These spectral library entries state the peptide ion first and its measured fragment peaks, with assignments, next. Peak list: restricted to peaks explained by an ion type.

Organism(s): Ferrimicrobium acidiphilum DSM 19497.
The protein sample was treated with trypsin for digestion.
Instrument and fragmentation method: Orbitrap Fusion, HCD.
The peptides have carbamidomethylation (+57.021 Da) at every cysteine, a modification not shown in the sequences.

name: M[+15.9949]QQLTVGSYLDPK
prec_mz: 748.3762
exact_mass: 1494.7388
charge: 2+
m/z (Th)	RelativeIntensity	annotation
244.165	930	y2
259.075	122	b2-17
276.101	474	b2
340.160	115	b3-64
359.193	166	y3
404.160	524	b3
517.244	233	b4
600.282	142	b5-18
618.297	103	b5
635.340	96	y5
699.346	283	b6-18
716.383	249	prec-64^2
722.375	93	y6
739.869	421	prec-17^2
779.393	812	y7
878.461	479	y8
979.508	1000	y9
1092.594	536	y10
1203.623	169	y11-17
1220.651	573	y11
1252.592	216	b11
Match confidence: firm

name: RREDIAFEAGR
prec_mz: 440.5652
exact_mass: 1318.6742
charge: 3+
m/z (Th)	RelativeIntensity	annotation
120.081	64	immonium F
157.109	17	b2^2
158.093	22	y1-17
175.119	44	y1
215.113	26	y2-17
221.630	40	b3^2
232.141	25	y2
249.126	13	internal FE-28
270.630	51	b4-17^2
277.120	28	internal FE
279.143	1000	b4^2
286.153	16	y3-17
303.178	147	y3
335.687	41	b5^2
371.204	53	b6^2
414.208	17	y4-18
425.225	15	b3-17
432.221	109	y4
434.565	32	prec-18^3
434.893	92	prec-17^3
444.736	60	b7^2
509.261	179	b8^2
540.254	140	b4-17
544.779	60	b9^2
573.291	64	b10^2
579.289	199	y5
582.297	88	y10^2
650.327	165	y6
653.338	93	b5-17
724.373	89	b6-17
763.410	488	y7
Match confidence: firm